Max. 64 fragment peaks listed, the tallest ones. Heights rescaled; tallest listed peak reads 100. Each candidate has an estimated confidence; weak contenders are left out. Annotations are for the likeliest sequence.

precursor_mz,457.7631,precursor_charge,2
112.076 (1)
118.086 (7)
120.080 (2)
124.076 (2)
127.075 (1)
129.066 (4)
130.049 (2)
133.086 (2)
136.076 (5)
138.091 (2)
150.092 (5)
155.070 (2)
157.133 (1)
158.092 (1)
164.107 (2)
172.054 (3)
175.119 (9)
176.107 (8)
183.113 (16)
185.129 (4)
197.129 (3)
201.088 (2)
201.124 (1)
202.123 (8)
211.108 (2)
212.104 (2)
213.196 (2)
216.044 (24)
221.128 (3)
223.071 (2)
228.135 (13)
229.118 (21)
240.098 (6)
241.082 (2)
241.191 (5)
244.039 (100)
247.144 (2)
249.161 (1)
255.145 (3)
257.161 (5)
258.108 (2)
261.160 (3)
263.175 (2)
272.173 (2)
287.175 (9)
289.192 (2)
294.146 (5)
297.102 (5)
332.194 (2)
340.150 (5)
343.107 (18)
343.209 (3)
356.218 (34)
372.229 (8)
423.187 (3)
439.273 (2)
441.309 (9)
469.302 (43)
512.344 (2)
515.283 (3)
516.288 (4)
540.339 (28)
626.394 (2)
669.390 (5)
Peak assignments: 118.086 -> y1; 241.191 -> b2; 356.218 -> b3; 469.302 -> b4; 540.339 -> b5; 228.135 -> y2-18; 229.118 -> y2-17; 213.196 -> a2; 441.309 -> a4; 512.344 -> a5
Putative peptide: [Dimethyl]-VLDLAEQV - very likely
Elemental formula: C41H71N9O14 | Precursor mass error: -0.4 ppm | Bonds covered: 5 of 7 | Protein: Splicing factor 45 (Rbm17, Q8JZX4) | Protein's organism: Mus musculus

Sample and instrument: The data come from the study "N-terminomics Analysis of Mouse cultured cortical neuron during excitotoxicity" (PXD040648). The sample comes from Mus musculus. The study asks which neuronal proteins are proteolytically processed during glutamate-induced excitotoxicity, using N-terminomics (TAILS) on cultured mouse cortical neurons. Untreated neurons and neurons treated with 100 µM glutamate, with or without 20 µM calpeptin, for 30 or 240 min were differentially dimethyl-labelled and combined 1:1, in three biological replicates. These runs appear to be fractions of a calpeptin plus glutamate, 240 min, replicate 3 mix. Protein cleavage by trypsin. Fragmentation by HCD; spectra measured on LTQ Orbitrap.